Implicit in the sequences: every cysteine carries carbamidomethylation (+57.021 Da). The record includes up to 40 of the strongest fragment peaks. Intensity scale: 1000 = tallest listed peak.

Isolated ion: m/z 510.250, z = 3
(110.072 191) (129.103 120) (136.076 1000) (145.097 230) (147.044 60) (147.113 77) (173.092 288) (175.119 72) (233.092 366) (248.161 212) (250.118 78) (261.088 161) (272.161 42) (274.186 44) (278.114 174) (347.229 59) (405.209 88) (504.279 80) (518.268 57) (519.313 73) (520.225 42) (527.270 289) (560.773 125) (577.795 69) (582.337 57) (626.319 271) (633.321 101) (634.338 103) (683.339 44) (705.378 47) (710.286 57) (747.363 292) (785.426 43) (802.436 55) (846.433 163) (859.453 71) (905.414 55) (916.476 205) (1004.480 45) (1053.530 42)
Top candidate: YNPTHGGPADTAVTK (confident)
Modifications: none; Chemical formula: C66H101N19O23; Matched intensity: 61%; From protein: Phosphoglucomutase (pgm, Q0RPE8); Residues: 167-181; Measured neutral mass: 1527.728 Da
Matched peaks:
110.072  imm H
129.103  y1-H2O
136.076  imm Y
147.113  y1
248.161  y2
250.118  a2
261.088  b2-NH3
278.114  b2
347.229  y3
518.268  y11-H2O^2
519.313  y5
527.270  y11^2
577.795  y12^2
626.319  y13^2
634.338  y6
683.339  y14^2
705.378  y7
710.286  b7-NH3
802.436  y8
859.453  y9
916.476  y10
1053.530  y11
Probable co-eluting peptide: TAVNEVTER/2 at m/z 509.76, with b2 173.092, y1 175.119, b3 272.161, y3 405.209, y4 504.279, y5 633.321, y6 747.363, y7 846.433

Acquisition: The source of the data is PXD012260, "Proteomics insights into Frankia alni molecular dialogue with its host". The analysed material came from Frankia alni ACN14a. Sample conditions: strain: ACN14a. The protein sample was treated with trypsin for digestion. Instrument of acquisition: Q Exactive.